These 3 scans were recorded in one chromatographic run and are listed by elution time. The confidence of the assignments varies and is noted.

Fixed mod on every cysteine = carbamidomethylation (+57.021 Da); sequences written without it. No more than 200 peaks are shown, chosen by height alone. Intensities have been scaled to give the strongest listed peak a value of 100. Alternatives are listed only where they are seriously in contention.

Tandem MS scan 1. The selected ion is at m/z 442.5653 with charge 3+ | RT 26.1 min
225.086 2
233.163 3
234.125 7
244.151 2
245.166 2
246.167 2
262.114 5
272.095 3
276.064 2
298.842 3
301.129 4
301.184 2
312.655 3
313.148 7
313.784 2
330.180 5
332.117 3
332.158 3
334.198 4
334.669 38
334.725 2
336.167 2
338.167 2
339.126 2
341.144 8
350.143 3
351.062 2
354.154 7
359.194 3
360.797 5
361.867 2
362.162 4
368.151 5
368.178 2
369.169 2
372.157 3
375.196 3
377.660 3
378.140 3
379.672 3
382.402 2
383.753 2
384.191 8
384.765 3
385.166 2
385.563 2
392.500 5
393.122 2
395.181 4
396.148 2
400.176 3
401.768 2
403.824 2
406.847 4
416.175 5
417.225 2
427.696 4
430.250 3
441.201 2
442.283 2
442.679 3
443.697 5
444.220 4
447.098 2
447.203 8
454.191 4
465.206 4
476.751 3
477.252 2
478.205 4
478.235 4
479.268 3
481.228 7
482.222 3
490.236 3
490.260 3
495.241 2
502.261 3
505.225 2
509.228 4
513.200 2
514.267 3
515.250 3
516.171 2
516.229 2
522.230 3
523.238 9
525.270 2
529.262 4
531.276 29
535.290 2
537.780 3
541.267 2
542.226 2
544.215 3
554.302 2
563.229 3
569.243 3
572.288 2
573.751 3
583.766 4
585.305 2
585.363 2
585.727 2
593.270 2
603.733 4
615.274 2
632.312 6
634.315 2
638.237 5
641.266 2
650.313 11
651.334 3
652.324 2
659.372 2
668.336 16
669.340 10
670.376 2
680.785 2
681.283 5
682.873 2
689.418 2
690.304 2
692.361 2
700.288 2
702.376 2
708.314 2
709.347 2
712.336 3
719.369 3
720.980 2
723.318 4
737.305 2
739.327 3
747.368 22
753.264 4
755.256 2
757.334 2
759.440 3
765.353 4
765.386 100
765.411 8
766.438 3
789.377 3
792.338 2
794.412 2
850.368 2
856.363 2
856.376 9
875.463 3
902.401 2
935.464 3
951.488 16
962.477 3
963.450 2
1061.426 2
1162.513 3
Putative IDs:
#1 NFISVPHTEGPK (moderate)
Peak identities:
* 234.125 = a(2)
* 262.114 = b(2)
* 301.184 = y(3)
* 334.669 = y(6)²⁺
* 336.167 = internal PHT
* 375.196 = b(3)
* 444.220 = b(4)-H2O
* 465.206 = internal PHTE
* 522.230 = internal PHTEG
* 531.276 = y(5)
* 650.313 = y(6)-H2O
* 668.336 = y(6)
* 669.340 = y(6) M+1
* 747.368 = y(7)-H2O
* 765.386 = y(7)
* 951.488 = y(9)

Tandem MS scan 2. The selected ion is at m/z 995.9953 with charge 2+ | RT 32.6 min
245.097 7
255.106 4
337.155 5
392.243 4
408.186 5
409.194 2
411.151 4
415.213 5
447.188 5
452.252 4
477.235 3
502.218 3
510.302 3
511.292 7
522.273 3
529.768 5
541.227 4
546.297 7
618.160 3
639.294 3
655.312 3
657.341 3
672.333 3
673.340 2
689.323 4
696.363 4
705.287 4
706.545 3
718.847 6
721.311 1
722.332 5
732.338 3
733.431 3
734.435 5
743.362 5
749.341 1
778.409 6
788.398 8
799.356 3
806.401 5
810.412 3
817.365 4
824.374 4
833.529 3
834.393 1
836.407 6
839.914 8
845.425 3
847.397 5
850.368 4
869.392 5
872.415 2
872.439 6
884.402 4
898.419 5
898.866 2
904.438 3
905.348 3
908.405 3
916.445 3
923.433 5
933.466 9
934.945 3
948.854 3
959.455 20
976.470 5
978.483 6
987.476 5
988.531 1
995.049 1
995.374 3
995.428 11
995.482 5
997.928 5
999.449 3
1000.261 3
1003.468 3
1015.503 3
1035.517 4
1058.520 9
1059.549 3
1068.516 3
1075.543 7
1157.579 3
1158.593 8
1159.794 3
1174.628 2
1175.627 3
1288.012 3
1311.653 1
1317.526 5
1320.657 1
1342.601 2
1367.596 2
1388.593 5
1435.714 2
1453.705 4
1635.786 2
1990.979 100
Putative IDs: unassigned

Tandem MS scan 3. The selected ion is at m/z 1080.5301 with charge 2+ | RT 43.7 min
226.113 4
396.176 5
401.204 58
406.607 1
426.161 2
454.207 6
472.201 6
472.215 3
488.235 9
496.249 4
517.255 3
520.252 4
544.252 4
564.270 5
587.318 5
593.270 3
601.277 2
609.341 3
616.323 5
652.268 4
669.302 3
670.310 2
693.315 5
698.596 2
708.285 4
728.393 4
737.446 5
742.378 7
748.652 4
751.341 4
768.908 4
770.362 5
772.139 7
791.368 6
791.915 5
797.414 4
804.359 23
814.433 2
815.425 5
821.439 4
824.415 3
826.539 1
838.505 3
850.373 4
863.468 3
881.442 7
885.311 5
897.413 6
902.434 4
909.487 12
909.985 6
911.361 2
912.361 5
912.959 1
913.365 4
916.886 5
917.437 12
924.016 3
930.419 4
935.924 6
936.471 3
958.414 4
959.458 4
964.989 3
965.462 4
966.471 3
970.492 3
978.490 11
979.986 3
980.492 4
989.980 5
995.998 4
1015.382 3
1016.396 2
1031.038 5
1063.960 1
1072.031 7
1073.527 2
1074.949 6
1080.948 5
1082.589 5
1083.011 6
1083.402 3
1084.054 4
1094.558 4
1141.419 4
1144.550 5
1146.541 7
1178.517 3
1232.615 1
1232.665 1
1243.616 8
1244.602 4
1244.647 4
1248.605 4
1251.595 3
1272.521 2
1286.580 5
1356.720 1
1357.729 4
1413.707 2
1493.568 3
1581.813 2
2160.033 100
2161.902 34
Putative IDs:
#1 NGLDTSKVDDVVLGCVSPVGE (strong)
Backbone bonds with an ion: 8 of 20
Taxon: Caulobacter vibrioides
Cleavage: one end was not made by the enzyme
Peak identities:
* 401.204 = y(4)
* 488.235 = y(5)
* 564.270 = b(11)-NH3²⁺
* 797.414 = b(8)-H2O
* 804.359 = y(8)
* 815.425 = b(8)
* 917.437 = y(9)
* 978.490 = b(19)²⁺
* 1144.550 = b(11)
* 1243.616 = b(12)
* 1413.707 = b(14)

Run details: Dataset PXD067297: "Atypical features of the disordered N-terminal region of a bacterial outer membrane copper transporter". The analysed material came from Caulobacter vibrioides NA1000. Conditions of this sample: strain: NA1000; medium: PYE. Proteins were subjected to digestion with trypsin. The instrument used was timsTOF Pro.